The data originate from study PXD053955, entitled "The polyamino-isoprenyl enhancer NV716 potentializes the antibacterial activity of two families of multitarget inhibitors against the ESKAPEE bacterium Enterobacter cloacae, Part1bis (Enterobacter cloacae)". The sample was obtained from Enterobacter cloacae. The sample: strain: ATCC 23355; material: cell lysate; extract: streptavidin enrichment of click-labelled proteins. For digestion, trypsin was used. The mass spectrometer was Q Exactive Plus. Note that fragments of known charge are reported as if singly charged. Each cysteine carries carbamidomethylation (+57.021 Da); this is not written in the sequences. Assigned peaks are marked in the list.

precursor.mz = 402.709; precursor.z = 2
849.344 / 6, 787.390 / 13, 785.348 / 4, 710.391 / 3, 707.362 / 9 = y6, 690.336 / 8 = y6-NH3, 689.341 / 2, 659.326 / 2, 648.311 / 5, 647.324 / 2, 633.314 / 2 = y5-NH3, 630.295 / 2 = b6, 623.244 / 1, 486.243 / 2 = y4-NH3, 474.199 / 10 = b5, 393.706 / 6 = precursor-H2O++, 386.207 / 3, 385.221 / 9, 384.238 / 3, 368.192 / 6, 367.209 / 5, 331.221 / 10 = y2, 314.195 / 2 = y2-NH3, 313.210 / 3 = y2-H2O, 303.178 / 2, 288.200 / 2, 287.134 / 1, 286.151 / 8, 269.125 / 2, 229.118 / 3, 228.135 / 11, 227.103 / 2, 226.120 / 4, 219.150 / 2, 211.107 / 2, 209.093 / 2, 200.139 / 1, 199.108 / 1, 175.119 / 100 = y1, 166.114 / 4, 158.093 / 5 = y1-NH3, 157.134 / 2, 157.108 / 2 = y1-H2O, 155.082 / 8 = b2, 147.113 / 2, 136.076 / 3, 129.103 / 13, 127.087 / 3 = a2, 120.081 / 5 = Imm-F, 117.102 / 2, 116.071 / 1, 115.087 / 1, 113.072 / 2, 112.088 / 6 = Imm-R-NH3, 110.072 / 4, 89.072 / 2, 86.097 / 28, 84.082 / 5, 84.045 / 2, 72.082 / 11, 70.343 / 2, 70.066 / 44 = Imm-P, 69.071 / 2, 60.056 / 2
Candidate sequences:
#1 PGFGDRR (90%)
Modifications: none
Molecular formula: C34H53N13O10
Backbone bonds with an ion: 4 of 6
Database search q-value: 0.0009
Measured neutral mass: 803.403 Da
Residues the ladder does not order: F3-D5